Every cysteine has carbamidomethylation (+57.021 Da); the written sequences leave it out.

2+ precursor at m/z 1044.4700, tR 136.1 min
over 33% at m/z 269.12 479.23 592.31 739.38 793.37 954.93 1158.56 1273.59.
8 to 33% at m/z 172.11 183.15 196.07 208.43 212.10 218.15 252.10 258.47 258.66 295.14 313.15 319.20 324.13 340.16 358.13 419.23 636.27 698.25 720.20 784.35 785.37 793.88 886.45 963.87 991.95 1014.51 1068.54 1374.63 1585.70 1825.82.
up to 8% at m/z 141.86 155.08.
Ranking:
1) (carb)-M(ox)ANAGPNTNGSQFFICTAK	90%
PTMs: carbamylation on the N-terminus and oxidation on M1; Monoisotopic mass: 2086.9201 Da; Intensity explained: 48%; Observed mass: 2086.925 Da
Assignments: y2 = 218.15, int. GPN = 269.12, int. PNT-H2O = 295.14, int. PNT = 313.15, y3 = 319.20, int. NAGP = 340.16, y4 = 479.23, y5 = 592.31, b7-NH3 = 698.25, y6 = 739.38, y7 = 886.45, y8 = 1014.51, y10 = 1158.56

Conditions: Sample from Homo sapiens. Experimental condition: strain: U2OS; material: whole cell lysate; method: SILAC (light vs heavy arginine), Q Exactive Top10 DDA. The technique used to fragment the peptides was HCD.